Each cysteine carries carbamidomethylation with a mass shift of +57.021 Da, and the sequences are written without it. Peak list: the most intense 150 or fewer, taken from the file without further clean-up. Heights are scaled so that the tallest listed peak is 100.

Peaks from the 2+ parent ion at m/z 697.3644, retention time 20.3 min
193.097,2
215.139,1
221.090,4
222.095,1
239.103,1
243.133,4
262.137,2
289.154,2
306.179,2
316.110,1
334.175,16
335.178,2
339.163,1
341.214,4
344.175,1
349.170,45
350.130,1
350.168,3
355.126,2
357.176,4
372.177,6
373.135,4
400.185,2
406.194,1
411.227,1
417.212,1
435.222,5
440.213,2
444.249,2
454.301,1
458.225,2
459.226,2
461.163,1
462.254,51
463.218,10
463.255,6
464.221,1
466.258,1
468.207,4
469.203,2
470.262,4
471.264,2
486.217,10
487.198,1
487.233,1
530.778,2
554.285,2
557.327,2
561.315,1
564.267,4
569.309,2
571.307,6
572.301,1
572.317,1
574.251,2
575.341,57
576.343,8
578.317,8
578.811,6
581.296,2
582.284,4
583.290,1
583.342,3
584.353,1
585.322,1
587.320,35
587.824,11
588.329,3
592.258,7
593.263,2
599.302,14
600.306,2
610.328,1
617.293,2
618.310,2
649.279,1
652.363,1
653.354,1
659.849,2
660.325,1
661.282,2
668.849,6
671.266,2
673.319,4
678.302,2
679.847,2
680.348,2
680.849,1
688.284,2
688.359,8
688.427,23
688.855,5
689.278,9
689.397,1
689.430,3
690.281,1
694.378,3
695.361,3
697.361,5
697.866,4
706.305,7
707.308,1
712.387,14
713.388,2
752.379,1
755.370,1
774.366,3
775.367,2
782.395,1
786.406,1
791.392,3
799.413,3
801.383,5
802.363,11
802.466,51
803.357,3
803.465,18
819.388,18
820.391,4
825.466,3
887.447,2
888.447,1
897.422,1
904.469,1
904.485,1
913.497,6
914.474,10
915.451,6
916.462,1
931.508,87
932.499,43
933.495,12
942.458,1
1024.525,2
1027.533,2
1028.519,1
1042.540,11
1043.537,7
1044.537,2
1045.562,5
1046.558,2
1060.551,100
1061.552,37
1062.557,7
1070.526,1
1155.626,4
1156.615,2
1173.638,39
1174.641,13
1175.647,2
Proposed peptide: GYLEENIIISDK (99%)
Modified residues: none
Monoisotopic mass: 1392.7137 Da
Precursor error: +0.4 ppm
Share of listed intensity explained: 81%
Backbone bonds with an ion: 10 of 11
From protein: Crh-like protein (DAPK24_027260, A0AAV5R6C8)
Location: 322-333
Species: Pichia kluyveri
Peak annotations: 262.137 (y2); 349.170 (y3); 462.254 (y4); 575.341 (y5); 688.427 (y6); 802.466 (y7); 931.508 (y8); 466.258 (y8++); 1060.551 (y9); 530.778 (y9++); 1173.638 (y10); 587.320 (y10++); 668.849 (y11++); 221.090 (b2); 334.175 (b3); 463.218 (b4); 592.258 (b5); 706.305 (b6); 819.388 (b7); 1045.562 (b9); 444.249 (y4-H2O); 557.327 (y5-H2O); 913.497 (y8-H2O); 1042.540 (y9-H2O); 1155.626 (y10-H2O); 1156.615 (y10-NH3); 578.317 (y10-H2O++); 578.811 (y10-NH3++); 659.849 (y11-H2O++); 574.251 (b5-H2O); 688.284 (b6-H2O); 689.278 (b6-NH3); 801.383 (b7-H2O); 802.363 (b7-NH3); 914.474 (b8-H2O); 915.451 (b8-NH3); 1027.533 (b9-H2O); 1028.519 (b9-NH3); 193.097 (a2); 306.179 (a3); 435.222 (a4); 564.267 (a5); 791.392 (a7); 688.359 (precursor-H2O++); 697.361 (precursor++); 215.139 (int. LE-CO); 243.133 (int. LE); 339.163 (int. ENI-H2O); 355.126 (int. EEN-H2O); 357.176 (int. ENI); 372.177 (int. LEE); 373.135 (int. EEN); 406.194 (int. YLE); 454.301 (int. NIII); 470.262 (int. ENII); 486.217 (int. LEEN); 222.095 (b2 isotope); 335.178 (b3 isotope); 463.255 (y4 isotope); 464.221 (b4 isotope); 471.264 (int. ENII isotope); 576.343 (y5 isotope); 587.824 (y10++ isotope); 588.329 (y10++ 2nd isotope); 593.263 (b5 isotope); 688.855 (precursor-H2O++ isotope); 690.281 (b6-NH3 isotope); 697.866 (precursor++ isotope); 707.308 (b6 isotope); 803.465 (y7 isotope); 820.391 (b7 isotope); 916.462 (b8-NH3 isotope); 1043.537 (y9-H2O isotope); 1044.537 (y9-H2O 2nd isotope); 1046.558 (b9 isotope); 1061.552 (y9 isotope); 1062.557 (y9 2nd isotope); 1174.641 (y10 isotope); 1175.647 (y10 2nd isotope)

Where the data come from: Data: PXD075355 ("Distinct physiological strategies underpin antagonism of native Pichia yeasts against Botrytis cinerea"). Species in the dataset: Pichia kudriavzevii and Pichia kluyveri. Sample conditions: material: cells from culture; treatment: mono-culture. The protease here was trypsin. The instrument was timsTOF Pro.